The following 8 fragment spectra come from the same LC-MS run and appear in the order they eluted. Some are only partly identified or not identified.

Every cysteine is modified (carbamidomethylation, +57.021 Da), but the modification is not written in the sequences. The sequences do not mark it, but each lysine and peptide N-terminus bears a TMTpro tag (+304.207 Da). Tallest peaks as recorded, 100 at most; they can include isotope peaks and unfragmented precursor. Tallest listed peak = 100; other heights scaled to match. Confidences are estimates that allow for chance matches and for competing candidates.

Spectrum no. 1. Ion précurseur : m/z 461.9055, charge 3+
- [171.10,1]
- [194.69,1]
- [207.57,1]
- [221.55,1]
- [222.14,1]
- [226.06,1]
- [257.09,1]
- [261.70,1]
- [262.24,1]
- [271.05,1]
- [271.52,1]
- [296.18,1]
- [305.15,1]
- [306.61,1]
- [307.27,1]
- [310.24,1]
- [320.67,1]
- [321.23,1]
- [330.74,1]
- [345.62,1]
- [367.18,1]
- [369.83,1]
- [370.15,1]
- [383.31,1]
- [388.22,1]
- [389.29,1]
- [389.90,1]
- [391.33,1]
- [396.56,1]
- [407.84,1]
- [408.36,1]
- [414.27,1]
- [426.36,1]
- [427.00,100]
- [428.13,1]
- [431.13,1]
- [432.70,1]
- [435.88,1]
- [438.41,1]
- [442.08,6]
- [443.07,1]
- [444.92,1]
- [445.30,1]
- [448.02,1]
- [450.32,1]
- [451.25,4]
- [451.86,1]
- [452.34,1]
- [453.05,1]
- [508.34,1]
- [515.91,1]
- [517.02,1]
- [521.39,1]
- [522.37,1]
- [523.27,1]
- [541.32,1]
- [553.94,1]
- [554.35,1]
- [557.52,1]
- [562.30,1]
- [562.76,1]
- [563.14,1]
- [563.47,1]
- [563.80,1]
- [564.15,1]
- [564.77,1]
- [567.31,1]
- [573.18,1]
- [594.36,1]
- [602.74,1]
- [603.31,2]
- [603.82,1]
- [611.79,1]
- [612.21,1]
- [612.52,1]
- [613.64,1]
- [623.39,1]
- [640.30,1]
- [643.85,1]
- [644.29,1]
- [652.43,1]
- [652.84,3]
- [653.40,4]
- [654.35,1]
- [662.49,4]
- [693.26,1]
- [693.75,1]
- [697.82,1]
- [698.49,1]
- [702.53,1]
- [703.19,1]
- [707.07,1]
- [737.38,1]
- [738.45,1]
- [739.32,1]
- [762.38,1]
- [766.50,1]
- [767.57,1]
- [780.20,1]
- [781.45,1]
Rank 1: unidentified

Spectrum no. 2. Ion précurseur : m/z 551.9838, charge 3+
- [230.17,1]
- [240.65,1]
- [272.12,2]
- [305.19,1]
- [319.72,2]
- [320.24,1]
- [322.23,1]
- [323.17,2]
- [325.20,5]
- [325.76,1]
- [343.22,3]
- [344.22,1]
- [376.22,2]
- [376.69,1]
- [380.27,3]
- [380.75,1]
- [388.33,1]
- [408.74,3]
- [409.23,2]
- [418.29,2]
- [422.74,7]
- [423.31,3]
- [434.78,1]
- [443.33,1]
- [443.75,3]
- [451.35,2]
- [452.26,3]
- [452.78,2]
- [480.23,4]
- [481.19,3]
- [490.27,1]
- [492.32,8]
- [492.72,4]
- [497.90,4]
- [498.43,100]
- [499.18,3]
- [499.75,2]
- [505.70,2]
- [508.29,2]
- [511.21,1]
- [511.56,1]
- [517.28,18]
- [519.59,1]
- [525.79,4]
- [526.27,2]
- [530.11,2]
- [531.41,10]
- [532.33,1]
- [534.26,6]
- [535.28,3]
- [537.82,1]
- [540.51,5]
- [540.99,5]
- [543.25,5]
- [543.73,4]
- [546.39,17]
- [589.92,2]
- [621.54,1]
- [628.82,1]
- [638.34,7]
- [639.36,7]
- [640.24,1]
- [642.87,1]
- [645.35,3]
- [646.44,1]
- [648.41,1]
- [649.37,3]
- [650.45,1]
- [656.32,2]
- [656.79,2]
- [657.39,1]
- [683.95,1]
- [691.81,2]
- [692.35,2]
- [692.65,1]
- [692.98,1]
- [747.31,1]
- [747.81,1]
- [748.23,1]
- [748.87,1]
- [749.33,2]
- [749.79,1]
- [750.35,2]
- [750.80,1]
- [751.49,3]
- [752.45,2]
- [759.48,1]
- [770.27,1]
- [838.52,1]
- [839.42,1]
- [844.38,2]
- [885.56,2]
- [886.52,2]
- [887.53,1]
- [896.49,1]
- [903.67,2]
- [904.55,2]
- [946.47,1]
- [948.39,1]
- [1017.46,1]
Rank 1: not identified

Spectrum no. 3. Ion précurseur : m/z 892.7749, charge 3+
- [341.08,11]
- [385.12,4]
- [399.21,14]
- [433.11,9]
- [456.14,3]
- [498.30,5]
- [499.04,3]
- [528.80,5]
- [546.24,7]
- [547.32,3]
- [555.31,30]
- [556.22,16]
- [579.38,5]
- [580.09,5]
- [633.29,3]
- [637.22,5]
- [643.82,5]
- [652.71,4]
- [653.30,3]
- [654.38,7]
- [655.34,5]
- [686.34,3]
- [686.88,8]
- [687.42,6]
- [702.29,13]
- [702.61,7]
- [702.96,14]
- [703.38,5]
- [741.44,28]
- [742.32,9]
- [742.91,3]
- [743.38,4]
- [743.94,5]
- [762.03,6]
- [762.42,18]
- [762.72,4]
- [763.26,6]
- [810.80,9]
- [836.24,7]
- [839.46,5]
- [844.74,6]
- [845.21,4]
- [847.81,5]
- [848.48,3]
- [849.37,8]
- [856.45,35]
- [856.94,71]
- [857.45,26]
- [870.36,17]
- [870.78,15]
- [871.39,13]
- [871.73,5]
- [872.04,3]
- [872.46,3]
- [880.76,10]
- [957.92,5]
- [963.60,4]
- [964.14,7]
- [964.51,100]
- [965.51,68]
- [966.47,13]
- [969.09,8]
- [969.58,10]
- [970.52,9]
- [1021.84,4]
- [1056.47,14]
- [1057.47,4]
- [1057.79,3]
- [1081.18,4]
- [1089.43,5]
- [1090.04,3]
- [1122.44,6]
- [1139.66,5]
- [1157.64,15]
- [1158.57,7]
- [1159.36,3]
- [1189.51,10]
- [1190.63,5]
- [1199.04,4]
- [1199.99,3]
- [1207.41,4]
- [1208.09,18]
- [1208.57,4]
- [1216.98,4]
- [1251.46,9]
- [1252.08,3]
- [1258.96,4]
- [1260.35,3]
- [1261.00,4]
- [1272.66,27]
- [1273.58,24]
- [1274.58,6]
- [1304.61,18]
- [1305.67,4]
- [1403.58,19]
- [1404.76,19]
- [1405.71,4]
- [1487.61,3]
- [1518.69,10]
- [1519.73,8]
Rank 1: no peptide assigned

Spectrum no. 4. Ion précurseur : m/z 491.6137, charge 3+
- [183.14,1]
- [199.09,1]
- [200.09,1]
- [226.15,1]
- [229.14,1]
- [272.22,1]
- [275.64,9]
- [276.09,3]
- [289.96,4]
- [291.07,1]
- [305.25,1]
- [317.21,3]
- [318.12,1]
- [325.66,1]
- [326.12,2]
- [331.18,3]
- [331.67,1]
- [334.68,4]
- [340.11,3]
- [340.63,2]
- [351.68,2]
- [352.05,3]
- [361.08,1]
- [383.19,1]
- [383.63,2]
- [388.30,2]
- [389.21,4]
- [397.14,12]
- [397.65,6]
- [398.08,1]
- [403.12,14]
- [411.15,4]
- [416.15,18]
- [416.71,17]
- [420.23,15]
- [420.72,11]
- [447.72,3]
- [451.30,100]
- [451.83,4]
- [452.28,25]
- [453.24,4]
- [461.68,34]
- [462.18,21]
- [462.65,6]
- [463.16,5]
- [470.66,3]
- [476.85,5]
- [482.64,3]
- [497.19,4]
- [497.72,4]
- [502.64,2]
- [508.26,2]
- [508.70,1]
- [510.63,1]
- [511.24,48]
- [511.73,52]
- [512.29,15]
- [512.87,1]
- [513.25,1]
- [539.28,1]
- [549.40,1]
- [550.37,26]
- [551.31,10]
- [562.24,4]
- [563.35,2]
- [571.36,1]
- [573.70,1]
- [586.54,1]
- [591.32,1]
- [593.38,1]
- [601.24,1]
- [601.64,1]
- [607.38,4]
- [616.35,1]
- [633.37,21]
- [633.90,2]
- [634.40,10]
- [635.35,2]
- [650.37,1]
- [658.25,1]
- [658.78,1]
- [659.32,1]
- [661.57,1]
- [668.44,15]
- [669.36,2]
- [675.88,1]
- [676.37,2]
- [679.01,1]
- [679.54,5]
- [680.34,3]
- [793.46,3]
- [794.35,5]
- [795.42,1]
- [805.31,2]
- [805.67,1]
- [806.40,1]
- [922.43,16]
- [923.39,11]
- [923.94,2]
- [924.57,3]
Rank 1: WAACEVK isolated at M+1 [about even, 45%]; or GVM(+15.99)ADLDK [less likely, 15%]; or anything else [about even, 40%]
Marked peaks (top candidate): 275.64 (y2²⁺), 397.14 (b4²⁺), 420.23 (y4²⁺), 451.30 (y1), 461.68 (b5²⁺), 511.73 (b6²⁺), 550.37 (y2), 551.31 (y2 isotope), 562.24 (b2), 563.35 (b2 isotope), 633.37 (b3), 679.54 (y3), 793.46 (b4), 922.43 (b5), 923.39 (b5 isotope)

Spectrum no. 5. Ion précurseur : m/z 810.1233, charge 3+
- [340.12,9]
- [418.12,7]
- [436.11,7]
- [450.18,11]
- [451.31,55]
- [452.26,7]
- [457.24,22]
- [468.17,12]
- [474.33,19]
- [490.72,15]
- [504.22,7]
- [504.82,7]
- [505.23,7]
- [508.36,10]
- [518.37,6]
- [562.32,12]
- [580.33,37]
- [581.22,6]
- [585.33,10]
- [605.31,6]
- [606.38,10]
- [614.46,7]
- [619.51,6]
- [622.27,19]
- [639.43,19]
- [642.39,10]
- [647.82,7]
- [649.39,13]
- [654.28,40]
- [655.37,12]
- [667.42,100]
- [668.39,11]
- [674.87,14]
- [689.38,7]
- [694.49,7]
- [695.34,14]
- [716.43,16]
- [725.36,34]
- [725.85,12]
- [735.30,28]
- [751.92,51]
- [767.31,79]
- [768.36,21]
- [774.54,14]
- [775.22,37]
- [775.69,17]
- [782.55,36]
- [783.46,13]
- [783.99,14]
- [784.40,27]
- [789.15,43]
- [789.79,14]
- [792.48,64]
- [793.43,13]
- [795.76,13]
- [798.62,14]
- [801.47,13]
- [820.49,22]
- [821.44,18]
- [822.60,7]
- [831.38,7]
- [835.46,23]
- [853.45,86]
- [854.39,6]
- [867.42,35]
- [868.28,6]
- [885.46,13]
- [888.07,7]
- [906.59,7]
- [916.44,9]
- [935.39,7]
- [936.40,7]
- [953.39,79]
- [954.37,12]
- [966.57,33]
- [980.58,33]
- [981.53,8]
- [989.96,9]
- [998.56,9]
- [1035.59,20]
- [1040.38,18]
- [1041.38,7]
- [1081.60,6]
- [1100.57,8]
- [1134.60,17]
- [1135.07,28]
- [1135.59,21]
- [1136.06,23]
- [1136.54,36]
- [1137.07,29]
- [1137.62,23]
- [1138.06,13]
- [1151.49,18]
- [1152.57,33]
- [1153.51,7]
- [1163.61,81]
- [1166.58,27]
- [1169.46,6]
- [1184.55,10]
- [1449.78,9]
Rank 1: not identified

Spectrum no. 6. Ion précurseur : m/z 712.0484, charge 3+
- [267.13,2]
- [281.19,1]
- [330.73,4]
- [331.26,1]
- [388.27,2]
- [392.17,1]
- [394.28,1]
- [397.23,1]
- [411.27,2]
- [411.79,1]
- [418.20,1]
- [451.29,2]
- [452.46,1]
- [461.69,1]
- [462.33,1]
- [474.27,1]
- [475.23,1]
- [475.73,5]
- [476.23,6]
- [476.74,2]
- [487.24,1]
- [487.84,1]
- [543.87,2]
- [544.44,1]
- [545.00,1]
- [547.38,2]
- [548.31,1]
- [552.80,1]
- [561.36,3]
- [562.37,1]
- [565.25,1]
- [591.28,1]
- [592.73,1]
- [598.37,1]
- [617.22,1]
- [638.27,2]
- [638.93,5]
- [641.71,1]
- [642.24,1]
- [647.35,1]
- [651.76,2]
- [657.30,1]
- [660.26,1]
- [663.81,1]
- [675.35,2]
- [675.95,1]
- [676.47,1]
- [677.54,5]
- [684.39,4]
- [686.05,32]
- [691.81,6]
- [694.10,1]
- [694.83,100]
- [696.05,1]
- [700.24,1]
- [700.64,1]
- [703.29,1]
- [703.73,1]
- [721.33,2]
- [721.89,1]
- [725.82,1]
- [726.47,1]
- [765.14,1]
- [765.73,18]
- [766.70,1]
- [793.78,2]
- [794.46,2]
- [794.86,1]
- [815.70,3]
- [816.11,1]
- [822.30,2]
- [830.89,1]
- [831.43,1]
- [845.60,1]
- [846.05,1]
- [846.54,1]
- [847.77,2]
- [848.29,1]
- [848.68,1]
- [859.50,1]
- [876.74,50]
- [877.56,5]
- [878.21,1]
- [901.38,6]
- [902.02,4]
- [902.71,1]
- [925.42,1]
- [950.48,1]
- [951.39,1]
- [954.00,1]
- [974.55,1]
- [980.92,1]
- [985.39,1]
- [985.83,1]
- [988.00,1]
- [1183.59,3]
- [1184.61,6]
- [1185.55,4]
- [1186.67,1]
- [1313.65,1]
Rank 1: no confident match

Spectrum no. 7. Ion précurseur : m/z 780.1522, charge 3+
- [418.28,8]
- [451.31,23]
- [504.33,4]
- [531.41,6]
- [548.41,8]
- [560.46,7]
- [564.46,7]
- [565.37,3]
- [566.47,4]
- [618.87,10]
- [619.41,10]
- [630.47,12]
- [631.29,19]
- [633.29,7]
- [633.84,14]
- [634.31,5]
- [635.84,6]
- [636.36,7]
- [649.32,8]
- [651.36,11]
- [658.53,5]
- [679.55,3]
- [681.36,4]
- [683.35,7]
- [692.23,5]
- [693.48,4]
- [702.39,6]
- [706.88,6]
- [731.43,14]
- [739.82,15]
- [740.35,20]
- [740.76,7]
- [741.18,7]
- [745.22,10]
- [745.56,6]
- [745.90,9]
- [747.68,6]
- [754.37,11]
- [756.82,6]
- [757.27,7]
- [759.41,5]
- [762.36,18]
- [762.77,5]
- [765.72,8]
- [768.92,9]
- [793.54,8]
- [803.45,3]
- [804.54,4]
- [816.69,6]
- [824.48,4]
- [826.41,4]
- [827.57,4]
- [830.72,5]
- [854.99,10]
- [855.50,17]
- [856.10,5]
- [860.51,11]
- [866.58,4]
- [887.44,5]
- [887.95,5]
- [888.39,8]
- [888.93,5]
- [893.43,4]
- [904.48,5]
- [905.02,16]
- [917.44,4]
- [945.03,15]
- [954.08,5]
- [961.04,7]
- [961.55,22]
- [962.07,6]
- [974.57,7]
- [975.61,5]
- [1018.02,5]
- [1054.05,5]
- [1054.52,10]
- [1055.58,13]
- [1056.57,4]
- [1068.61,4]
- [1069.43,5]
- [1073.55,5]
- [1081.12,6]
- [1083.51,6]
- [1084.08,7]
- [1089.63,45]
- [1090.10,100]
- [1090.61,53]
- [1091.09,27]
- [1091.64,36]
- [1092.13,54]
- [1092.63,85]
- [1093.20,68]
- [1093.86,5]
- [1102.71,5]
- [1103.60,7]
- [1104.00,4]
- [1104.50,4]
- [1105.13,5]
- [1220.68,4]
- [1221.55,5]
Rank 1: LLVTEGYRPLSLQIK [highly likely, 85%]; or anything else [less likely, 15%]
Modifications: only the fixed ones | Share of listed intensity explained: 15%
Marked peaks: 418.28 (b1), 451.31 (y1), 531.41 (b2), 564.46 (y2), 618.87 (b8²⁺), 630.47 (b3), 731.43 (b4), 740.35 (y10²⁺), 854.99 (y12²⁺), 860.51 (b5), 905.02 (y13²⁺), 945.03 (b14²⁺), 961.55 (y14²⁺), 1102.71 (y7)

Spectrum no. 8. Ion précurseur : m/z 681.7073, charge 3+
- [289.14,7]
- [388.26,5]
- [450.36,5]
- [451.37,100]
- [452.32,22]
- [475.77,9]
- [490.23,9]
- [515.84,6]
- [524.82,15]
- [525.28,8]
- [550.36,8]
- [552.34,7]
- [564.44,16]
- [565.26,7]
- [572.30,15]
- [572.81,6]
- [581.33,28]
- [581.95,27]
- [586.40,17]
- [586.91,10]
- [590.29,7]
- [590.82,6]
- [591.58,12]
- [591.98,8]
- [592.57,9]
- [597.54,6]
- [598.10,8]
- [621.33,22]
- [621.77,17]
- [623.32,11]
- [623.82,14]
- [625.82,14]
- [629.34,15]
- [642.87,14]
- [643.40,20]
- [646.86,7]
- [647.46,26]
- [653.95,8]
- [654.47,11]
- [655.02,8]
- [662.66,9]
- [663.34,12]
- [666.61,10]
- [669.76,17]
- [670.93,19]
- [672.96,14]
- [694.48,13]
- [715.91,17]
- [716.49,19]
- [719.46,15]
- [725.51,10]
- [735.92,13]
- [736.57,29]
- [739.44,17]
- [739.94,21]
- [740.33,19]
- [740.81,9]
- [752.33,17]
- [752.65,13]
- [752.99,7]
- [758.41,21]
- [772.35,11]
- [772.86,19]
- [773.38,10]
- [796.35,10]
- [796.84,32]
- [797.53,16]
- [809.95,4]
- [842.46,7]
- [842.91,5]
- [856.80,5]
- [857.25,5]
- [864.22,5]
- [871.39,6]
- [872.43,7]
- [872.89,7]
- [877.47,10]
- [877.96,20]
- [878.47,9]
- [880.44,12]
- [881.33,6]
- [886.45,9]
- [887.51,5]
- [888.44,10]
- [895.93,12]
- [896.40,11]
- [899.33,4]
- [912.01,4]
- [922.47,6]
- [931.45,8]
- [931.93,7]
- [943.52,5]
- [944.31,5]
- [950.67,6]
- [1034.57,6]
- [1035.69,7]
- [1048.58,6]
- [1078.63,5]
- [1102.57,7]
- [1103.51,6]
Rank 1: not identified

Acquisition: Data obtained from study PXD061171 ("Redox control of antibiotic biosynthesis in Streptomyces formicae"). The analysed material came from Streptomyces formicae. Conditions of this sample: material: whole-cell biomass; medium: SFM agar; time: 5 days growth. Enzymatic digestion was performed using trypsin. Acquisition details: instrument Orbitrap Eclipse, fragmentation CID. The fragment scans are low resolution (about ±0.5 m/z).